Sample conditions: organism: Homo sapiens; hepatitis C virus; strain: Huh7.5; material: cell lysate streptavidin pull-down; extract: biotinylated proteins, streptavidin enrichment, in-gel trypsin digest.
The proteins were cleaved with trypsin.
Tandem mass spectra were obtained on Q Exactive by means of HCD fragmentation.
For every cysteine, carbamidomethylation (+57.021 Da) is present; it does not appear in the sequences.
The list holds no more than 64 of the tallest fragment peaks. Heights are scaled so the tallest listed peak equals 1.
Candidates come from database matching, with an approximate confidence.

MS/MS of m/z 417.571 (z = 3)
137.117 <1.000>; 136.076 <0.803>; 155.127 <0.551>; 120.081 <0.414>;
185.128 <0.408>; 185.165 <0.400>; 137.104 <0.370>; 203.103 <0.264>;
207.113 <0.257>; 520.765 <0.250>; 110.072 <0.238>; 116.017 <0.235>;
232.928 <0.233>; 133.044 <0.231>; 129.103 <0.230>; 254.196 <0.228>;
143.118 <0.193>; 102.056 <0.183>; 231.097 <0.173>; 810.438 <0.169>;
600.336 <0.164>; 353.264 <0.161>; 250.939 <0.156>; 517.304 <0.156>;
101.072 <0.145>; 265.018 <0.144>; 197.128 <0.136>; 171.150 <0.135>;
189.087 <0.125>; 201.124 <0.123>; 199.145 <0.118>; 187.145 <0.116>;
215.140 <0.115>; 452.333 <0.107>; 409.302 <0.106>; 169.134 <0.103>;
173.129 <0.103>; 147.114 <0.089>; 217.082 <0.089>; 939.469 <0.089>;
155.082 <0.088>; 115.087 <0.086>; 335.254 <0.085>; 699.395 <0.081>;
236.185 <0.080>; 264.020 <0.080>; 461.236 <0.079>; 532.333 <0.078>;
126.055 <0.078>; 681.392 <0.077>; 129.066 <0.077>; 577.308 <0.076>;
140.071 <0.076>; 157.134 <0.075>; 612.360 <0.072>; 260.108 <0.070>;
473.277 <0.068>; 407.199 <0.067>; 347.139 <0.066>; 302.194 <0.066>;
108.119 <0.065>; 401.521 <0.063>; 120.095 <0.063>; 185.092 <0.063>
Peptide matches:
  K[Label:13C(6)15N(2)]VVGCSCVVVK[Label:13C(6)15N(2)] (90%)
Molecular formula: C40[13C]12H95N11[15N]4O15S2 | Calculated monoisotopic mass: 1249.6857 Da | Bonds covered: 8 of 10 | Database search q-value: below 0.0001 | Source protein: Small ribosomal subunit protein eS12 (RPS12, P25398) | Residues whose order the peaks leave open: K1-V2, G4-C5
Ion assignments: Imm-C(cam) 133.044 | y1-H2O 137.117 | y1 155.127 | b2 236.185 | y2 254.196 | b3 335.254 | y3 353.264 | y4 452.333 | y5 612.360 | y6-H2O 681.392 | y6 699.395